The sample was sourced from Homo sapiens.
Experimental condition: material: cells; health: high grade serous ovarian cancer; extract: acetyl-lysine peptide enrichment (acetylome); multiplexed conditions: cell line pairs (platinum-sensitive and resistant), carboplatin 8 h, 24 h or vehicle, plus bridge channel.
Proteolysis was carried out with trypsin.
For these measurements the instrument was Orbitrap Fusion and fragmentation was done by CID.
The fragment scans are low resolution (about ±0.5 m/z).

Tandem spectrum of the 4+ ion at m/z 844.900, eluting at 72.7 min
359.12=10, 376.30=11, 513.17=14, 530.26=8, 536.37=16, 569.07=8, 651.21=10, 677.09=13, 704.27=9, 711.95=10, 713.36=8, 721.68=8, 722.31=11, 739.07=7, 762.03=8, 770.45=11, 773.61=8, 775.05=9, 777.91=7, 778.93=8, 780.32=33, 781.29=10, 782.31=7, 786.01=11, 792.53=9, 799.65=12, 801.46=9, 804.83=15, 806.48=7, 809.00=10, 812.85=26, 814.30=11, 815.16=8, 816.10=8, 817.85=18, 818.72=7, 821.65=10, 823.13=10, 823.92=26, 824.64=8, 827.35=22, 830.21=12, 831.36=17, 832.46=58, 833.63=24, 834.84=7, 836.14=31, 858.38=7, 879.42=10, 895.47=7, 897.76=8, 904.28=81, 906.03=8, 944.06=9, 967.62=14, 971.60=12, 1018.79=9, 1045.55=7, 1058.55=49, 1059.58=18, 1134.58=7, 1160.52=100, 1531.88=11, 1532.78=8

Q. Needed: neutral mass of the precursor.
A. The neutral mass is 3375.571 Da, from (m/z − 1.00728) × 4.

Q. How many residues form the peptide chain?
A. Residues: 25.

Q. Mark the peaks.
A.
m/z 376.30: y(1) +K[TMT6plex]
m/z 536.37: y(2) +C[Carbamidomethyl]
m/z 651.21: y(3) +D
m/z 780.32: y(4) +E
m/z 879.42: y(5) +V
m/z 569.07: y(7)++ +SK[Acetyl]
m/z 677.09: y(9)++ +SE
m/z 904.28: y(13)++
m/z 1018.79: y(15)++ +TQ
m/z 1160.52: y(18)++ +PAD
m/z 704.27: b(4)
m/z 832.46: b(5) +Q
m/z 1058.55: b(7) +PE
m/z 786.01: b(12)++
m/z 814.30: b(5)-H2O
m/z 781.29: y(4) isotope
m/z 833.63: b(5) isotope
m/z 1059.58: b(7) isotope

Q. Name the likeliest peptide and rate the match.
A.
#1 [TMT6plex]-MEVDQPEPADTQPEDISESK[Acetyl]VEDC[Carbamidomethyl]K[TMT6plex] (prob. 99%)